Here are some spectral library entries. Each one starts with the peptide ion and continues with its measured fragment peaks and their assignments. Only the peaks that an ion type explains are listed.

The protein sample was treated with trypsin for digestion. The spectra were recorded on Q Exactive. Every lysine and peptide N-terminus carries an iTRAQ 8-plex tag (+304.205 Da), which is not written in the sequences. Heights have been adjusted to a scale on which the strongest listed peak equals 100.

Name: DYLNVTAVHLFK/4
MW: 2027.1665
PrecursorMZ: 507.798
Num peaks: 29
110.071 47 H immonium
136.075 37 Y immonium
173.091 3 internal TA
186.123 10 internal NV-CO
209.139 2 internal VH-CO
214.118 3 internal NV
223.154 10 internal HL-CO
228.133 3 internal LN
237.134 9 internal VH
251.149 12 internal HL
305.210 3 whole tag
308.171 7 internal AVH
350.216 2 internal VHL
409.218 6 internal TAVH
420.237 100 b1
424.766 20 y4(2+)
451.316 19 y1
555.304 22 a2
560.343 10 y7(2+)
583.299 58 b2
598.384 40 y2
658.384 2 y9-NH3(2+)
666.892 2 y9(2+)
668.383 2 a3
696.381 12 b3
711.467 23 y3
782.429 2 a4
810.427 16 b4
848.522 12 y4
Confidence: 99%

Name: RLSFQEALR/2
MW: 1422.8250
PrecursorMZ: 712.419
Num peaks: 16
101.072 24 Q immonium
158.093 9 y1-NH3
175.119 83 y1
305.210 39 whole tag
359.241 28 y3
461.310 9 b1
468.783 9 b5(2+)
533.306 53 b6(2+)
568.819 42 b7(2+)
703.406 10 prec-H2O(2+)
703.906 100 prec-NH3(2+)
850.434 8 y7
963.517 30 y8
1065.585 8 b6
1119.613 10 b7-NH3
1136.618 11 b7
Confidence: 95%